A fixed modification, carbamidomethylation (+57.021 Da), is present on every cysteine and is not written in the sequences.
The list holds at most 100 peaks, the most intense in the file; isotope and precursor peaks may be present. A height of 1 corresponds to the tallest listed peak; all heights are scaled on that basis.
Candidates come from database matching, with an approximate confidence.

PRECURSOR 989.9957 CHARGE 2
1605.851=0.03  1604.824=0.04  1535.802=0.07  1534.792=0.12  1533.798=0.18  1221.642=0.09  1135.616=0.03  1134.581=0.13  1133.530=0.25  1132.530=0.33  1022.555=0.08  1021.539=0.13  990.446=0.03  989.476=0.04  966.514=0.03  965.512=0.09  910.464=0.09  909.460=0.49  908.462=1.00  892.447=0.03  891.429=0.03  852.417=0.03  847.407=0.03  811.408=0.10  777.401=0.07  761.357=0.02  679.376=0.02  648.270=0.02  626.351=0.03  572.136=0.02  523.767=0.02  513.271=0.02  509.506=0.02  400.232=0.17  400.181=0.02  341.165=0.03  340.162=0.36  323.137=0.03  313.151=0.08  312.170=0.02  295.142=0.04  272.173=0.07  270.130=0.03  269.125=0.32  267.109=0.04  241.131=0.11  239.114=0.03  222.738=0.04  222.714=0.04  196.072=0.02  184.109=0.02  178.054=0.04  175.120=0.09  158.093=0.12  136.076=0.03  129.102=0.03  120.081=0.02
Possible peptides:
1. (+42.01)-M(+15.99)GQAPSQSLLPPAQDQPR	90%
Modified residues: acetylation on the N-terminus and oxidation on M1
Formula: C83H135N25O29S
Monoisotopic mass: 1977.9578 Da
Error: +9.6 ppm
Matched intensity: 54%
Protein: Serine/arginine repetitive matrix protein 2 (SRRM2, Q9UQ35)
Residues: 2431-2448
Species: Homo sapiens
Observed mass: 1977.977 Da
Ions assigned: 175.120 -> y1+, 272.173 -> y2+, 400.232 -> y3+, 811.408 -> y7+, 908.462 -> y8+, 1021.539 -> y9+, 1221.642 -> y11+, 1533.798 -> y14+, 1604.824 -> y15+, 158.093 -> y1-NH3+, 891.429 -> y8-NH3+, 295.142 -> internal PSQ-H2O, 313.151 -> internal PSQ, 400.181 -> internal PSQS, 513.271 -> internal PSQSL, 626.351 -> internal PSQSLL, 909.460 -> y8+ isotope, 910.464 -> y8+ 2nd isotope, 1534.792 -> y14+ isotope, 1535.802 -> y14+ 2nd isotope

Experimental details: Species sampled: Homo sapiens. Sample conditions: material: colon tissue; method: LC-MS/MS, Q Exactive HF. Protease used: trypsin. Frag. method: HCD.